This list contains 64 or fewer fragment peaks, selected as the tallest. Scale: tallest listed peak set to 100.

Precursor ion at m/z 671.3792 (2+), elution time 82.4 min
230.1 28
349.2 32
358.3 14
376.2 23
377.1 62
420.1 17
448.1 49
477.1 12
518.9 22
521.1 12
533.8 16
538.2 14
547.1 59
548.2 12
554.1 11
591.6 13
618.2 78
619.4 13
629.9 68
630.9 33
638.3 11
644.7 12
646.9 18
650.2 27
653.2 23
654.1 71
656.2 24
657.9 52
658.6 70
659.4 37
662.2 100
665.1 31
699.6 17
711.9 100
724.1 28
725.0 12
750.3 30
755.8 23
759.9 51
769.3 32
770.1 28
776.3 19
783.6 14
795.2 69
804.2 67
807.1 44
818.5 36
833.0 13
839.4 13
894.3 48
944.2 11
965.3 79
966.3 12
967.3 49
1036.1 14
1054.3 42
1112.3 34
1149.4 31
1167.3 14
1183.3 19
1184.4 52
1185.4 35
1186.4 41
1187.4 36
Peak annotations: 349.2 [a1], 377.1 [b1], 420.1 [a2], 448.1 [b2], 521.1 [y4-NH3], 538.2 [y4], 547.1 [b3], 548.2 [b3 iso1], 618.2 [b4], 662.2 [precursor-H2O++], 724.1 [y5], 725.0 [y5 iso1], 795.2 [y6], 804.2 [b5], 894.3 [y7], 965.3 [y8], 966.3 [y8 iso1], 967.3 [b6], 1054.3 [b7], 1149.4 [b8-H2O], 1167.3 [b8]
Sequence: [+229.1629]-FAVAWYSLR, 99%
Modified residues: a TMT 6/10/11-plex tag on the N-terminus
Theoretical neutral mass: 1340.7444 Da
Intensity explained: 41%
Backbone bonds with an ion: 8 of 8
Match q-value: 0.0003
Source protein: Immunoglobulin superfamily member 3 (Igsf3, Q6ZQA6)
Neutral mass: 1340.744 Da
Order taken from the database: none

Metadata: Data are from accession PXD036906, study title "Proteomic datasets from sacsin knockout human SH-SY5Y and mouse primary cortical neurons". Material from Mus musculus was analysed. The proteins were cleaved with trypsin. MS/MS fragmentation: CID. Fragments were measured at unit resolution, so match them within 0.5 m/z.